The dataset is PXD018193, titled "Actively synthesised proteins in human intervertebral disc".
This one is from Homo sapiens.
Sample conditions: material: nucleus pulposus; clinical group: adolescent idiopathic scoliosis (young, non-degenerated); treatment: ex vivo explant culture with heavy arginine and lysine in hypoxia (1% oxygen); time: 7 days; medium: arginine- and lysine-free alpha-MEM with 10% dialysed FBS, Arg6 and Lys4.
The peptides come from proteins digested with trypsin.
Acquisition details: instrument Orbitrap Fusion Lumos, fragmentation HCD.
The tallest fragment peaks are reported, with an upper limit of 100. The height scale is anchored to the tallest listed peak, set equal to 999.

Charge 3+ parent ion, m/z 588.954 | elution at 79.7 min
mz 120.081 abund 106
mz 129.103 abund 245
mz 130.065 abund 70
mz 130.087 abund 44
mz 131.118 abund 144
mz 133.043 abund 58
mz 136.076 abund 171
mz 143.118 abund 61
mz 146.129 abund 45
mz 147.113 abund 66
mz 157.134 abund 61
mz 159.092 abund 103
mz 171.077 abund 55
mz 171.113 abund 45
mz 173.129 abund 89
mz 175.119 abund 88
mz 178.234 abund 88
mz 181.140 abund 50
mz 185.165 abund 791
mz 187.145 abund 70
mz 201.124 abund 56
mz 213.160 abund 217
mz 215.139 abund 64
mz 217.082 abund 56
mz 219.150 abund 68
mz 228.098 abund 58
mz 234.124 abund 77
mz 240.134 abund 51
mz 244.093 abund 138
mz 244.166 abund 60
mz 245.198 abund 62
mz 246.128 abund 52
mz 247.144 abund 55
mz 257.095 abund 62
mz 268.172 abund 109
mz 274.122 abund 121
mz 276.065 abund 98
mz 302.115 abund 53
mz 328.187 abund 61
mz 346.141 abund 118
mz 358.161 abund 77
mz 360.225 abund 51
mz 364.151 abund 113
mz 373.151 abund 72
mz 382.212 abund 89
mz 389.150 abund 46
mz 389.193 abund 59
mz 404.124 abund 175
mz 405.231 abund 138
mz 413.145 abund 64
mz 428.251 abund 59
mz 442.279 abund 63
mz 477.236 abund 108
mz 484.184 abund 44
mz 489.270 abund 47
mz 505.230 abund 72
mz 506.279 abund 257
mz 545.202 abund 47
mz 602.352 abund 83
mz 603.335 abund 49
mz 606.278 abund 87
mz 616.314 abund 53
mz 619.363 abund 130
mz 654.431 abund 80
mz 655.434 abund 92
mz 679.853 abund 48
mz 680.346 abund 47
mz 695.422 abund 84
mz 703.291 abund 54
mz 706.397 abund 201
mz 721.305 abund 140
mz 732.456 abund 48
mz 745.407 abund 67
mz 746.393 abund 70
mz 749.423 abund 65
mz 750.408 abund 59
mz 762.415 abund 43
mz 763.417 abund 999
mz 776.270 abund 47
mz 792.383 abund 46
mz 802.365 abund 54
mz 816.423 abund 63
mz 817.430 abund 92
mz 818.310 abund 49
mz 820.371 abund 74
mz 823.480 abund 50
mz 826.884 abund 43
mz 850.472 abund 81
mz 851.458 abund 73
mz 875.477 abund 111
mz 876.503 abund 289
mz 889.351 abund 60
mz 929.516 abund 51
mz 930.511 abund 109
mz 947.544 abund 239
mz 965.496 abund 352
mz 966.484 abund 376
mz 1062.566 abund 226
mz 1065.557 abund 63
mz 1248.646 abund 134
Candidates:
1) IC[Carbamidomethyl]DQWDALGSLTHSR[Label:13C(6)]	0.99
Modified residues: carbamidomethylation on C2 and a heavy SILAC label on R15 | Measured neutral mass: 1763.840 Da
Peak identities: 181.140 y1 +R[Label:13C(6)]; 268.172 y2 +S; 405.231 y3 +H; 506.279 y4 +T; 619.363 y5 +L; 706.397 y6 +S; 763.417 y7 +G; 382.212 y7++; 876.503 y8 +L; 947.544 y9 +A; 1062.566 y10 +D; 1248.646 y11 +W; 274.122 b2 +IC[Carbamidomethyl]; 389.150 b3 +D; 703.291 b5 +QW; 818.310 b6 +D; 889.351 b7 +A; 745.407 y7-H2O; 746.393 y7-NH3; 930.511 y9-NH3; 616.314 y11-NH3++; 679.853 y12-H2O++; 680.346 y12-NH3++; 246.128 a2; 373.151 int(WDA); 404.124 int(C[Carbamidomethyl]DQ); 545.202 int(DQWD); 133.043 imm(C(cam)); 159.092 imm(W)